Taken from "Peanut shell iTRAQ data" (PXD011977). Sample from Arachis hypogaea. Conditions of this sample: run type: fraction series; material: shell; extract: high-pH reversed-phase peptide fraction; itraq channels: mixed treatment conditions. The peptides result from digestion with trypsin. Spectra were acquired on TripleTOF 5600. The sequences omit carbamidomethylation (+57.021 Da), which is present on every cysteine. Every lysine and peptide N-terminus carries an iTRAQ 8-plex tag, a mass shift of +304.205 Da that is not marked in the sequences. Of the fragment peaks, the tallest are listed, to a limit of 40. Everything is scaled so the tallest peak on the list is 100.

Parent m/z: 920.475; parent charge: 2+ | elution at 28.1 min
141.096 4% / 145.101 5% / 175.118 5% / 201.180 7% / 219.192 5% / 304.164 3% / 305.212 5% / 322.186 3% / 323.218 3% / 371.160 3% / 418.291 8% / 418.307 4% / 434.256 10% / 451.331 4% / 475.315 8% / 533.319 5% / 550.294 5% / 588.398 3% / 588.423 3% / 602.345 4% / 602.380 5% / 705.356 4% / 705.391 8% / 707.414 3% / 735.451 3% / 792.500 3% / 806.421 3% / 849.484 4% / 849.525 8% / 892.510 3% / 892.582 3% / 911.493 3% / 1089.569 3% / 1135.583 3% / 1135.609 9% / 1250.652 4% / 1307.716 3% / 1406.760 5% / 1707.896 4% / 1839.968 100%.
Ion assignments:
ion	m/z
y1+	175.118
y10+	1135.609
y11+	1250.652
b1+	434.256
b2+	533.319
b5+	806.421
precursor-H2O++	911.493
precursor+	1839.968
whole tag	305.212
Likeliest peptide: EVGN[+0.9840]TFGIDSQVLR
Match probability: 80%